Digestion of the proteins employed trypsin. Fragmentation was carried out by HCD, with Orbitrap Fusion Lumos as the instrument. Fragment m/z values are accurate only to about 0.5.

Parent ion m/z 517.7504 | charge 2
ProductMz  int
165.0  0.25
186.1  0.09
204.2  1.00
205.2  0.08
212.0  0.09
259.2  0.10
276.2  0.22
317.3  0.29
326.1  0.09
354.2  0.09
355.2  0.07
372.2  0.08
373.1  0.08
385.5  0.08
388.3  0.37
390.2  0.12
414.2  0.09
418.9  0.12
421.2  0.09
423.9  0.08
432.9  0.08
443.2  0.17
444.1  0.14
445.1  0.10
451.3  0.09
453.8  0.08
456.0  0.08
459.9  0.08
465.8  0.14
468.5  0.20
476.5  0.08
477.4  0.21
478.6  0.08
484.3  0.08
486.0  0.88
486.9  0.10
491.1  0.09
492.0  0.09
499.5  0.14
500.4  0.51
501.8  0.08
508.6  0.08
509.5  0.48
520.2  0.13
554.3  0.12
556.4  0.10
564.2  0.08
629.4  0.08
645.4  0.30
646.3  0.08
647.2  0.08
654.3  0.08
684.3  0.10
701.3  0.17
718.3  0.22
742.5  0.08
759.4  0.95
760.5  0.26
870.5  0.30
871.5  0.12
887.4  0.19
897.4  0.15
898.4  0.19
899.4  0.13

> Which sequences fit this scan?
  M[+15.9949]QNEQAIGK (confidence 99%)

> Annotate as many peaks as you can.
204.2 = y2; 759.4 = y7; 388.3 = y4; 870.5 = y8-NH3 or b8-H2O; 645.4 = y6; 317.3 = y3; 760.5 = y7 M+1; 276.2 = b2; 718.3 = b6; 887.4 = y8; 701.3 = b6-NH3; 390.2 = b3; 186.1 = y2-H2O; 647.2 = b5; 742.5 = y7-NH3; 373.1 = b3-NH3; 372.2 = b3-H2O; 646.3 = y6 M+1; 629.4 = b5-H2O

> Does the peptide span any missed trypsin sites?
No.

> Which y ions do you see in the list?
y2, y3, y4, y6, y7 and y8.

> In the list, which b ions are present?
b2, b3, b5 and b6.